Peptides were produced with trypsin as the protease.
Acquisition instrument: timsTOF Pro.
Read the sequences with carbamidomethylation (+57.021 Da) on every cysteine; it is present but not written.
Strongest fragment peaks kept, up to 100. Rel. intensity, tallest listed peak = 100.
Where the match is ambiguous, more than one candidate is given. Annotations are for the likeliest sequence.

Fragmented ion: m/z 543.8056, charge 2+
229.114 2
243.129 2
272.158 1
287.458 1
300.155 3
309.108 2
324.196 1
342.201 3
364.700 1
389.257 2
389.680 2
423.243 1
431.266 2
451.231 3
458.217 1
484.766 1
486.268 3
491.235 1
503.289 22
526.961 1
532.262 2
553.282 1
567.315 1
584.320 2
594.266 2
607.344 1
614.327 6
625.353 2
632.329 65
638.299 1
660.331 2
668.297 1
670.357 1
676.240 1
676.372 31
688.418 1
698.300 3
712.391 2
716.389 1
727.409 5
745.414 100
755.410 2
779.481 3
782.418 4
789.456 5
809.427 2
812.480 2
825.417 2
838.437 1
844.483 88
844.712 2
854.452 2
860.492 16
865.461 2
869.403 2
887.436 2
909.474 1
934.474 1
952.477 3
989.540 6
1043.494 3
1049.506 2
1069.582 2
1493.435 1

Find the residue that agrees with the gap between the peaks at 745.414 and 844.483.
Taking the difference yields 99.069, in agreement with valine (V), residue mass 99.068.

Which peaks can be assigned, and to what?
243.129: b2
324.196: b3-H2O
342.201: b3
364.700: y6-NH3++
458.217: internal-LENT
486.268: y4-NH3
503.289: y4
584.320: b5
614.327: y5-H2O
632.329: y5
727.409: y6-H2O
745.414: y6
844.483: y7

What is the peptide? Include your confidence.
EIVLENTLR (99%)
Looks chimeric with: VEALPQIYR (2+, m/z 544.80): b2 229.114, b3 300.155, y5 676.372, y6 789.456, y7 860.492, y8 989.540